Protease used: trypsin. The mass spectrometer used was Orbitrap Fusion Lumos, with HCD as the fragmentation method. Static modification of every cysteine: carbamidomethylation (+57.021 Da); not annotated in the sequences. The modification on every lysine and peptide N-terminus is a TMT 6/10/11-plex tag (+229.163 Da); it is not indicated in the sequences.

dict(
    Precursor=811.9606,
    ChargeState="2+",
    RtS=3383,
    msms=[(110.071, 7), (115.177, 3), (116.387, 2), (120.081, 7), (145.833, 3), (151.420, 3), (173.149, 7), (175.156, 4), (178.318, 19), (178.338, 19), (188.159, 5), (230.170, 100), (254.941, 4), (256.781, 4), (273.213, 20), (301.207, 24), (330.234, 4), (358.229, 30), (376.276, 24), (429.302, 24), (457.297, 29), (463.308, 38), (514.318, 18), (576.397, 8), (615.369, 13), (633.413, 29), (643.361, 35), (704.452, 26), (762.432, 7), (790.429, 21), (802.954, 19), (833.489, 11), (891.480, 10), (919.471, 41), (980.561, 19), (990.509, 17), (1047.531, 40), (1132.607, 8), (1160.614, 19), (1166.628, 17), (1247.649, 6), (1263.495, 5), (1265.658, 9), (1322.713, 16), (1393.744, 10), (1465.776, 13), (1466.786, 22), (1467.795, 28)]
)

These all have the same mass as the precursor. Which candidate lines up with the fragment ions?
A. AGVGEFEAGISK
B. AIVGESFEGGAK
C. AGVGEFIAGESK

A, which is AGVGEFEAGISK. Compare the matched b and y ions: 20 for A, 4 for B and 14 for C.

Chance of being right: 0.99
Annotation: 376.276 -> y1+; 463.308 -> y2+; 576.397 -> y3+; 633.413 -> y4+; 704.452 -> y5+; 833.489 -> y6+; 980.561 -> y7+; 1166.628 -> y9+; 1322.713 -> y11+; 301.207 -> b1+; 358.229 -> b2+; 457.297 -> b3+; 514.318 -> b4+; 643.361 -> b5+; 790.429 -> b6+; 919.471 -> b7+; 990.509 -> b8+; 1047.531 -> b9+; 1160.614 -> b10+; 1247.649 -> b11+; 273.213 -> a1+; 330.234 -> a2+; 429.302 -> a3+; 615.369 -> a5+; 762.432 -> a6+; 891.480 -> a7+; 802.954 -> p-H2O++; 120.081 -> imm. F; 230.170 -> tag ion